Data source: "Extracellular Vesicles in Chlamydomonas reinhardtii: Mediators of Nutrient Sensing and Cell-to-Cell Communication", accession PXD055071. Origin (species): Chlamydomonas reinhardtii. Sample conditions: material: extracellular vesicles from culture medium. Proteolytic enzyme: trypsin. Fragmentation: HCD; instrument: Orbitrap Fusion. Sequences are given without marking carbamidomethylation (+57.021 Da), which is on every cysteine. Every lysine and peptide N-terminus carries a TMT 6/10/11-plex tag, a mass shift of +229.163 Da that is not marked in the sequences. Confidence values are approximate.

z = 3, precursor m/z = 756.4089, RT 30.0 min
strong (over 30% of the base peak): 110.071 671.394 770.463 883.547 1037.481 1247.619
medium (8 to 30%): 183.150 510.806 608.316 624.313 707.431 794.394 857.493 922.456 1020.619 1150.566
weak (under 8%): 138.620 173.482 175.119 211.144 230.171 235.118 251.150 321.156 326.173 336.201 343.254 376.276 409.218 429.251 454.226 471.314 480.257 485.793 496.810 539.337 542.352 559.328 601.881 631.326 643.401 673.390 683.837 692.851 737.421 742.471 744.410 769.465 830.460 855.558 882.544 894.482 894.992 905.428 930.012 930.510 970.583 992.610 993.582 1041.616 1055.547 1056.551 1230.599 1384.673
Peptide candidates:
* LQAEVLHPLDQWQAAYR	secure, 99%
Calculated monoisotopic mass: 2266.2061 Da; Explained intensity: 85%; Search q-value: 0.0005; Source protein: BAR domain-containing protein (CHLRE_09g392500v5, A8IZS7); Measured neutral mass: 2266.205 Da; Residues the ladder does not order: A15-Y16
Peaks accounted for:
  883.547 b6
  1247.619 y10
  770.463 b5
  110.071 immonium H
  671.394 b4
  1037.481 y8
  922.456 y7
  1150.566 y9
  624.313 y10++
  794.394 y6
  510.806 b7++
  608.316 y5
  183.150 internal PL-CO
  643.401 a4
  230.171 whole tag
  542.352 b3
  1384.673 y11
  855.558 a6
  742.471 a5
  683.837 y11-H2O++
  471.314 b2
  905.428 y7-NH3
  673.390 b10++
  175.119 y1
  326.173 internal PLD
  737.421 b11++
  211.144 internal PL
  480.257 y4
  343.254 b1
  930.510 b14++ isotope
  409.218 y3
  1230.599 y10-NH3
  894.992 b13++ isotope
  251.150 internal LH
  235.118 internal HP
  894.482 b13++
  830.460 b12++
  321.156 y2-NH3
  559.328 b8++
  930.012 b14++